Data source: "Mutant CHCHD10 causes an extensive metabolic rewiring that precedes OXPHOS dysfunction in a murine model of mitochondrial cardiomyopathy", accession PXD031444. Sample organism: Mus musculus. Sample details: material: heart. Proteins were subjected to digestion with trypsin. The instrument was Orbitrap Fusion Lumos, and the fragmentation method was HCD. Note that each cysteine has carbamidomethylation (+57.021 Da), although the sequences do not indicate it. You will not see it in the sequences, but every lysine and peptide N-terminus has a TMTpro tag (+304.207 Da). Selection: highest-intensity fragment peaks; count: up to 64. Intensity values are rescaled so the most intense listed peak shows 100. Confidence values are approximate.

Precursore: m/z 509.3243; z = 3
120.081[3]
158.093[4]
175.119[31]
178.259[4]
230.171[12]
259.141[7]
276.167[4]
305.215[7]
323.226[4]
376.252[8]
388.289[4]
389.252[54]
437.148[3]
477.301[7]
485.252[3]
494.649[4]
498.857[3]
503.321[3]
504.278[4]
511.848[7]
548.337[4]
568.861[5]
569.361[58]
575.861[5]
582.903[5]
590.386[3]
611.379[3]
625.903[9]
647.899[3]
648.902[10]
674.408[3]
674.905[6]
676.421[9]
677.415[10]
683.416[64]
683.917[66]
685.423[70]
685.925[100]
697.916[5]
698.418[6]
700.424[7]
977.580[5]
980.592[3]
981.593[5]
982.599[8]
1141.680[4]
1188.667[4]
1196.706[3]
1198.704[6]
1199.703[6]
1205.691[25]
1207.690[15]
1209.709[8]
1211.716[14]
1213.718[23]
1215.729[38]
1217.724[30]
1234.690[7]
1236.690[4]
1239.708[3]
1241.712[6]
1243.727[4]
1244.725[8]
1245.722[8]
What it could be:
- ATLKDITR | confident
Elemental formula: C55[13C]14H122N14[15N]4O19
Monoisotopic mass: 1524.9485 Da
Matched intensity: 25%
Bonds covered: 7 of 7
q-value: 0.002
Neutral mass: 1524.951 Da
Cleavage: one end was not made by the enzyme
Residues the ladder does not order: none
What each peak is: 569.361 is b(5)^2+, 389.252 is y(3), 175.119 is y(1), 676.421 is b(7)^2+, 625.903 is b(6)^2+, 376.252 is b(1), 511.848 is b(4)^2+, 477.301 is b(2), 305.215 is intact tag, 259.141 is y(2)-NH3, 575.861 is y(7)^2+, 158.093 is y(1)-NH3, 504.278 is y(4), 276.167 is y(2), 590.386 is b(3), 503.321 is precursor-H2O^3+